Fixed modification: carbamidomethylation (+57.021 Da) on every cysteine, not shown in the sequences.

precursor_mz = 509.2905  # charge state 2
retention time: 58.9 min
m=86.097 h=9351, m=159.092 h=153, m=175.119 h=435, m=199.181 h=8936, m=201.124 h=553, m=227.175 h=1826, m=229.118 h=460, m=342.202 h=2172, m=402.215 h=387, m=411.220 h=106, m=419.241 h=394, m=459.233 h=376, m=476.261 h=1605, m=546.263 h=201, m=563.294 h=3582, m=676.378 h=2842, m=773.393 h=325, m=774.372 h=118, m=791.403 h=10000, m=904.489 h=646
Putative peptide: LIDLSGPFR
Assignment confidence: 0.99
Next best: nothing close
PTMs: none
Molecular formula: C47H76N12O13
Calculated monoisotopic mass: 1016.5655 Da
Precursor mass error: +0.9 ppm
Backbone bonds with an ion: 7 of 8
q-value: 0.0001
From protein: TUG ubiquitin-like domain-containing protein (SMACR_04581, A0A8S9A758)
Residues: 51-59
Organism: Sordaria macrospora
Precursor neutral mass: 1016.566 Da
Fragment ions: 175.12 -> y1, 419.24 -> y3, 476.26 -> y4, 563.29 -> y5, 676.38 -> y6, 791.40 -> y7, 904.49 -> y8, 227.18 -> b2, 342.20 -> b3, 402.22 -> y3-17, 459.23 -> y4-17, 546.26 -> y5-17, 773.39 -> y7-18, 774.37 -> y7-17, 199.18 -> a2, 201.12 -> internal-LS, 229.12 -> internal-ID, 86.10 -> immonium L/I

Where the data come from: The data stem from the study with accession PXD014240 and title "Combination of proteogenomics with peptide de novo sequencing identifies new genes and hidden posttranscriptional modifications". The sample originates from Sordaria macrospora. Conditions of this sample: strain: R19027 (wild type); genotype: wild type; genome: PRJNA391581; material: mycelium; time: 7 days; medium: BMM liquid medium; method: trypsin digestion, pH 8. The proteins were cleaved with trypsin.